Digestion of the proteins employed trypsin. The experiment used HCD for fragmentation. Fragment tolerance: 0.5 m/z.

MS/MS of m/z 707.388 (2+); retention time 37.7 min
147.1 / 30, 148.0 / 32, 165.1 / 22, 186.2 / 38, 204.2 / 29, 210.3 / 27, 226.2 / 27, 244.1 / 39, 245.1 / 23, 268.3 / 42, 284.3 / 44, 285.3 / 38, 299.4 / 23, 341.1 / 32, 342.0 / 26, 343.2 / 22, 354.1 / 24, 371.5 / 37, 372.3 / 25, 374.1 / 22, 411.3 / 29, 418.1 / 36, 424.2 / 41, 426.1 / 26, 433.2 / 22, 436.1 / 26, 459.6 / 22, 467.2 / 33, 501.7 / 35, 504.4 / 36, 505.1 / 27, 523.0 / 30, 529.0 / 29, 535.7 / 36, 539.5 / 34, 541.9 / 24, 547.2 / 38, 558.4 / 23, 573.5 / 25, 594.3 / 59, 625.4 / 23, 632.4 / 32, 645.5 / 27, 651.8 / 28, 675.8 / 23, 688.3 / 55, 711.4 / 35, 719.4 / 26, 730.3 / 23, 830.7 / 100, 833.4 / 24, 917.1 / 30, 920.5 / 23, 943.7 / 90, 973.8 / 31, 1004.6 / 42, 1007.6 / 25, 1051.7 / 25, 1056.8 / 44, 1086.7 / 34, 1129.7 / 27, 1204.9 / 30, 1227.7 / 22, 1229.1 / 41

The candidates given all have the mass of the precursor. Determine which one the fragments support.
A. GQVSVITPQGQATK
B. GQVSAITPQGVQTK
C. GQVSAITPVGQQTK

It's A: GQVSVITPQGQATK. Matched b and y fragment ions: 10 for A, 6 for B and 7 for C.

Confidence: 0.99
What each peak is:
b2+	186.2
b3-NH3+	268.3
y5+	504.4
y6+	632.4
y8+	830.7
y9+	943.7
y11+	1129.7